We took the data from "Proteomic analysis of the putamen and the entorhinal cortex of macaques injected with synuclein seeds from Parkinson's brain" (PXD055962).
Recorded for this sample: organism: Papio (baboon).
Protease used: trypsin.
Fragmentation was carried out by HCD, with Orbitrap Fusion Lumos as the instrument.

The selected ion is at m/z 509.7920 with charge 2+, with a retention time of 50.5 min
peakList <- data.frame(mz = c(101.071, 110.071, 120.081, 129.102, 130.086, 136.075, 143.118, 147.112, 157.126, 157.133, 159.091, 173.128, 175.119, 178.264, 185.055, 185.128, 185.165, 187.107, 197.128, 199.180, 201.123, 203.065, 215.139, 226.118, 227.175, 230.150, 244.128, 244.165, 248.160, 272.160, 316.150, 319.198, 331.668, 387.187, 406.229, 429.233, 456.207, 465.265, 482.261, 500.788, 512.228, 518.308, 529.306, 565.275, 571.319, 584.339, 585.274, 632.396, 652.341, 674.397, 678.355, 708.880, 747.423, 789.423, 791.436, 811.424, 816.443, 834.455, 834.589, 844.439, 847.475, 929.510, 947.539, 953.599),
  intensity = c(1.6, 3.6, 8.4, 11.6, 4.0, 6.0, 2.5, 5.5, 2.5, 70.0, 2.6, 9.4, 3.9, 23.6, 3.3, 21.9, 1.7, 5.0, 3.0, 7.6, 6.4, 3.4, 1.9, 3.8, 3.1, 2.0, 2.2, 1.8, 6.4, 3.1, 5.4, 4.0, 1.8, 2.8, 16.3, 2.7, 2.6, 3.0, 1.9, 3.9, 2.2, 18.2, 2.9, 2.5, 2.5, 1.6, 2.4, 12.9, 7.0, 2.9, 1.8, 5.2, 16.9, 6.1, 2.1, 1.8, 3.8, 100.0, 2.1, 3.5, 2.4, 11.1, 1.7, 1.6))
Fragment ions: 129.102: y1-H2O, 130.086: y1-NH3, 147.112: y1, 157.133: a2, 173.128: LS-CO internal, 185.055: SD-H2O internal, 185.128: b2, 199.180: LI-CO internal, 201.123: LS internal, 203.065: SD internal, 227.175: LI internal, 230.150: y2-H2O, 244.165: a3, 248.160: y2, 272.160: b3, 316.150: LSD internal, 319.198: y3, 387.187: b4, 406.229: y4, 429.233: LSDL internal, 465.265: y9-H2O++, 482.261: b5-H2O, 500.788: prec-H2O++, 632.396: y6, 747.423: y7, 816.443: y8-H2O, 834.455: y8, 947.539: y9
Sequence: ALSDLISATK - 99%
Share of listed intensity explained: 68%
Bonds covered: 8 of 9
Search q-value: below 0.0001